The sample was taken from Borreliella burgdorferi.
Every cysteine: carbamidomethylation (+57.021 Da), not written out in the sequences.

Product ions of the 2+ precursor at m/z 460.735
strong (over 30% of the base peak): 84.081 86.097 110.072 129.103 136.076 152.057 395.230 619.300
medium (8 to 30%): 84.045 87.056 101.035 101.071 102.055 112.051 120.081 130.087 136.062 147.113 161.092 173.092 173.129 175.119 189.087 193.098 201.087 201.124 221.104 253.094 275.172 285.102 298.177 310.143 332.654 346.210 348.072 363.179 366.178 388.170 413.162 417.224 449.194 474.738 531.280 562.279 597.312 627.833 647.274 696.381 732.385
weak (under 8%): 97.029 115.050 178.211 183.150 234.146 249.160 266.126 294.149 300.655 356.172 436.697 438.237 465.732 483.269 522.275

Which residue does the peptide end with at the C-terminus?
R (arginine).

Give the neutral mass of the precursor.
The m/z less the proton mass (1.00728), all multiplied by 2, is 919.455 Da.

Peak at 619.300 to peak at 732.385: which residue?
With a residue mass of 113.084, leucine or isoleucine (L/I) matches the gap of 113.085.

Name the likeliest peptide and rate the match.
TSIGICGGR
Assignment confidence: 99%
Runners-up: none in contention

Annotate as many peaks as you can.
* 86.097 = imm(L/I)
* 161.092 = a2
* 175.119 = y1
* 189.087 = b2
* 388.170 = internal GICG
* 449.194 = y4
* 562.279 = y5
* 619.300 = y6
* 732.385 = y7

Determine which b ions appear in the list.
b2.

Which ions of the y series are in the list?
y1, y4, y5, y6 and y7.